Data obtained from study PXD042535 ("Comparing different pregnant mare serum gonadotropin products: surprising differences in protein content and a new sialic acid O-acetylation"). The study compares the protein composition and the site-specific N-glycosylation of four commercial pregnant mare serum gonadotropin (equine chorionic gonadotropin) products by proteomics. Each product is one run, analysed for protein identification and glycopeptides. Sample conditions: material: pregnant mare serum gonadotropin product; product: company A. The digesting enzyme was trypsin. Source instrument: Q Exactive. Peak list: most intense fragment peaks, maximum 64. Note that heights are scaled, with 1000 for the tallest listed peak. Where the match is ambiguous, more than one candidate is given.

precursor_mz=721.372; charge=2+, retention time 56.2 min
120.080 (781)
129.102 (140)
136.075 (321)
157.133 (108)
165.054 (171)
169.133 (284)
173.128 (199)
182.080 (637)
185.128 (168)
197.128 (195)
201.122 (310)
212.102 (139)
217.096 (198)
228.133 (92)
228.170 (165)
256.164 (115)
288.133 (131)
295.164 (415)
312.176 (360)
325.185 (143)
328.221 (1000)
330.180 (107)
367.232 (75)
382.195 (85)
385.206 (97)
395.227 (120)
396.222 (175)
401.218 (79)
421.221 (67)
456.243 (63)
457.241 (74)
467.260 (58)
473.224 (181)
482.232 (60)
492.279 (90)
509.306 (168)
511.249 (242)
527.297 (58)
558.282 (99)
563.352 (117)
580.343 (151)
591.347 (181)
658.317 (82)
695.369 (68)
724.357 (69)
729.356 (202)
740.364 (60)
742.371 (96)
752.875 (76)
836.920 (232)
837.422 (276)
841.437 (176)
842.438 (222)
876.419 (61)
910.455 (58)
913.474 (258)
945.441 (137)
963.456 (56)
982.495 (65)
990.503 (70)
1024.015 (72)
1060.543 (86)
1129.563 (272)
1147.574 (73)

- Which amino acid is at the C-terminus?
  That is tyrosine (Y).

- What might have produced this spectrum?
  IAPNLADFAFSLY, secure

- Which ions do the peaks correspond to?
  {"imm F": 120.080, "imm Y": 136.075, "a2": 157.133, "SL-CO internal": 173.128, "y1": 182.080, "b2": 185.128, "SL internal": 201.122, "PN internal": 212.102, "NL internal": 228.133, "y2": 295.164, "PNL internal": 325.185, "y3": 382.195, "b4": 396.222, "b5-NH3": 492.279, "b5": 509.306, "y4-H2O": 511.249, "b6": 580.343, "PNLADF internal": 658.317, "b7": 695.369, "y6-H2O": 729.356, "b8": 842.438, "b9": 913.474, "b10": 1060.543, "b11-H2O": 1129.563, "b11": 1147.574}

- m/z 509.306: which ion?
  Ion b5 is the peak at m/z 509.306: the first 5 residues (IAPNL), charge 1+.

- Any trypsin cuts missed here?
  No, none.

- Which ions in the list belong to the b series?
  b2, b4, b5, b6, b7, b8, b9, b10 and b11.